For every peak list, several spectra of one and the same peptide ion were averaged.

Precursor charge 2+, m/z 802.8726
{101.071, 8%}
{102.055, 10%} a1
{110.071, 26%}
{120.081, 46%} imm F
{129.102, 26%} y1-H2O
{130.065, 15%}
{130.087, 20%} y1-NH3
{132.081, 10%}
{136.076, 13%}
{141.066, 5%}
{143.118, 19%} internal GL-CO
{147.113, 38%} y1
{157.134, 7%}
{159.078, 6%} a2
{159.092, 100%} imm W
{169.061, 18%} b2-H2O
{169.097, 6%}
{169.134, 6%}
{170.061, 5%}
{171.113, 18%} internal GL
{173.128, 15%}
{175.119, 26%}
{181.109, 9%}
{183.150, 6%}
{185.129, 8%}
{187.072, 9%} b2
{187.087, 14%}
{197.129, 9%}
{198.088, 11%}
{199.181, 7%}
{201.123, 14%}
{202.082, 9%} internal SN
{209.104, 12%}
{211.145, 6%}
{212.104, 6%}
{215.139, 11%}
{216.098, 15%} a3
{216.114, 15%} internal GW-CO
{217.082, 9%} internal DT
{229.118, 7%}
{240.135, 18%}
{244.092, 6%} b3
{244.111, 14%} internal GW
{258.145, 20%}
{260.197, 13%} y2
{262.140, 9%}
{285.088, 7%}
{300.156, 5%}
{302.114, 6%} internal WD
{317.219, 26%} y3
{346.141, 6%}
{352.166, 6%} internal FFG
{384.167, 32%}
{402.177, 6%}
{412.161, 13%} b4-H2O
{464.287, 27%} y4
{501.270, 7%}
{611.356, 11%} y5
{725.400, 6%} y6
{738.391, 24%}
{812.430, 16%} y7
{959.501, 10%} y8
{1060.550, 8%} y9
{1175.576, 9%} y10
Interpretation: EGGWDTFSNFFGLK [99%]
Calculated mass: 1603.7307 Da; Bond coverage: 12 of 13; Protein: High-affinity branched-chain amino acid transport system permease protein LivM (livM, P22729); Organism: Escherichia coli; Residues the ladder does not order: E1-G2

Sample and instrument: Sample: Escherichia coli. The spectra were recorded with HCD fragmentation.